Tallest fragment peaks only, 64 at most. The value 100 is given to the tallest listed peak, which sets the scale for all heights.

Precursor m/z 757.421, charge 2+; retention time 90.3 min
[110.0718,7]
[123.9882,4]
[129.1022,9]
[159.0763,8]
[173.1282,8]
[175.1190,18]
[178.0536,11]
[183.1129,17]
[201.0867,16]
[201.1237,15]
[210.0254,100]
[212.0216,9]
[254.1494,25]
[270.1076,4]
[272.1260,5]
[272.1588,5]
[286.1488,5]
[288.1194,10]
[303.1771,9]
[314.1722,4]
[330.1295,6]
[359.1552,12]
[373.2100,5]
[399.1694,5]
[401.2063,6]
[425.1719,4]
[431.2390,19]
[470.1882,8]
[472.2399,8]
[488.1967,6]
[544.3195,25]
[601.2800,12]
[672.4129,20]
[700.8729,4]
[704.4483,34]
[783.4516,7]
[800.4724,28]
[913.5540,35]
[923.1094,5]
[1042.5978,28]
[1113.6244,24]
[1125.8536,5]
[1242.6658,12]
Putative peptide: ISAEAELQKLQQR (high, 99%)
PTMs: none | Theoretical neutral mass: 1512.8260 Da | Matched intensity: 66% | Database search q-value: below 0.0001 | Species: Leishmania tarentolae | Neutral mass: 1512.827 Da | Residues whose order the peaks leave open: none
Peak annotations: internal SA at 159.0763, a2 at 173.1282, y1 at 175.1190, b2-H2O at 183.1129, internal AE at 201.0867, b2 at 201.1237, b3-H2O at 254.1494, internal SAE-H2O at 270.1076, internal AEA at 272.1260, b3 at 272.1588, y2-NH3 at 286.1488, internal SAE at 288.1194, y2 at 303.1771, internal AEL at 314.1722, internal EAE at 330.1295, internal SAEA at 359.1552, a4 at 373.2100, b4 at 401.2063, y3 at 431.2390, b5 at 472.2399, y4 at 544.3195, b6 at 601.2800, y5 at 672.4129, y12(2+) at 700.8729, y6-NH3 at 783.4516, y6 at 800.4724, y7 at 913.5540, y8 at 1042.5978, y9 at 1113.6244, y10 at 1242.6658

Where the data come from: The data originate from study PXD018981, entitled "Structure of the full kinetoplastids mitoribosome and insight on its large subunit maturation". The study's record names Leishmania tarentolae and Trypanosoma cruzi cruzi. Proteins were subjected to digestion with trypsin. Instrument: Q Exactive; fragmentation: HCD.